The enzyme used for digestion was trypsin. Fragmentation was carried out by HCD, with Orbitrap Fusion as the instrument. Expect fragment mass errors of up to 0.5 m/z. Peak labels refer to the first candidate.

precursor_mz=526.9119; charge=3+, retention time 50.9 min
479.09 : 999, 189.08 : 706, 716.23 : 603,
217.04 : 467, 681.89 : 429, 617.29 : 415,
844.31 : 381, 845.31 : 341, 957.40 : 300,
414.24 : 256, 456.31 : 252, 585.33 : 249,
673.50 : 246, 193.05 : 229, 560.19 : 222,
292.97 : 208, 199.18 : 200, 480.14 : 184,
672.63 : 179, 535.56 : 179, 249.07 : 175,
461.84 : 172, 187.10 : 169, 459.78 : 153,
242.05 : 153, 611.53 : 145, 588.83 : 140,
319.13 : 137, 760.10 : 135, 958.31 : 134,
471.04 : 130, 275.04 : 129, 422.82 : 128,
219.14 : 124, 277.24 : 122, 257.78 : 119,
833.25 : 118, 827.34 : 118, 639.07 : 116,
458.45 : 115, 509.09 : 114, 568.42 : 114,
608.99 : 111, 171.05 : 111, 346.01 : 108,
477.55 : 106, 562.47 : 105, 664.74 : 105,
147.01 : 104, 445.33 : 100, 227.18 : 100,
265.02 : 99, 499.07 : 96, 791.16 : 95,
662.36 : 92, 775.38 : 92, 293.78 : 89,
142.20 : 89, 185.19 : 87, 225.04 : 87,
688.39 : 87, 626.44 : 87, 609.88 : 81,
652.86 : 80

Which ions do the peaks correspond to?
189.08 (a2), 217.04 (b2), 319.13 (y3), 346.01 (b3), 422.82 (y7^2+), 456.31 (y4), 479.09 (y8^2+), 509.09 (b4), 562.47 (b9^2+), 585.33 (y5), 617.29 (y10^2+), 681.89 (y11^2+), 716.23 (y6), 827.34 (y7-NH3), 844.31 (y7), 957.40 (y8), 958.31 (y8 13C)

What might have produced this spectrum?
SEEYILQMEHGSR
Match confidence: 99%
Next best: none found

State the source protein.
Iron-only hydrogenase maturation rSAM protein HydG (hydG, D6GSQ0), residues 458 to 470.